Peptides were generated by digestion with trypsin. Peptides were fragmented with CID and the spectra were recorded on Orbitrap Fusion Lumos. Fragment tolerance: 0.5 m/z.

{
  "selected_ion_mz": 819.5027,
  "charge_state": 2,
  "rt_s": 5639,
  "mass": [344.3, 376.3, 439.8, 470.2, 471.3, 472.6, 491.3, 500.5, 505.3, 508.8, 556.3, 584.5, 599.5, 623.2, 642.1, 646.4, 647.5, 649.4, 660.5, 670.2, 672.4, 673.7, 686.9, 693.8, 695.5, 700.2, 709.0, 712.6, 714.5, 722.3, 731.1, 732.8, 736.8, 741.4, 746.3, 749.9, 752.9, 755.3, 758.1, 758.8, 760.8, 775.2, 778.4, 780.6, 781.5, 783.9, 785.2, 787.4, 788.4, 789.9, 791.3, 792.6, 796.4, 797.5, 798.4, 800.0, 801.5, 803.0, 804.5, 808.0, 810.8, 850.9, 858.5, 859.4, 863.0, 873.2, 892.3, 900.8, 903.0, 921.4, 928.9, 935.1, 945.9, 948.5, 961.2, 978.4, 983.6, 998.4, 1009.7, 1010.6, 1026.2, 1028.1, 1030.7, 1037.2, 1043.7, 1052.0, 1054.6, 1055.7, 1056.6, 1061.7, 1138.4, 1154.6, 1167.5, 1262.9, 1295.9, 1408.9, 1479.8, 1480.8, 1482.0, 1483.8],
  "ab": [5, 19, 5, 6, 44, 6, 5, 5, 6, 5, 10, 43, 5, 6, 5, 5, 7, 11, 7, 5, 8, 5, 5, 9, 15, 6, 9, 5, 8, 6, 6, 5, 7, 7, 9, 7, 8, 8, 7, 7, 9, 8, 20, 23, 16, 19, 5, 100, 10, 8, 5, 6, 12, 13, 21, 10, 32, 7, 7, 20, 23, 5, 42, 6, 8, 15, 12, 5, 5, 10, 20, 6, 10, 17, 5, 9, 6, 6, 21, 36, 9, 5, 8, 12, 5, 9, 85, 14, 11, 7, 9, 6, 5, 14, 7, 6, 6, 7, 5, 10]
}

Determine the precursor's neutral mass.
Taking the proton mass 1.00728 off the m/z and then multiplying by 2 gives 1636.991 Da.

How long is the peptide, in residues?
Residue count: 11.

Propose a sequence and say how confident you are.
- [+229.1629]-IQLPVPNAAEK[+229.1629], probability 0.99

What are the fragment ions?
y(1) at 376.3; b(2) at 471.3; y(2) at 505.3; a(3) at 556.3; y(9)++ or b(3) at 584.5; y(4) at 647.5; b(5) at 780.6; precursor-H2O++ at 810.8; y(6) at 858.5; y(6) iso1 at 859.4; y(8) at 1054.6; y(8) iso1 at 1055.7

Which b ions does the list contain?
b2 and b5.

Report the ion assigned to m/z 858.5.
m/z 858.5 corresponds to y(6), i.e. the last 6 residues (PNAAEK), charge 1+.

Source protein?
Protein CLEC16A (CLEC16A, Q2KHT3), residues 522 to 532.

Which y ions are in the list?
y1, y2, y4, y6 and y8.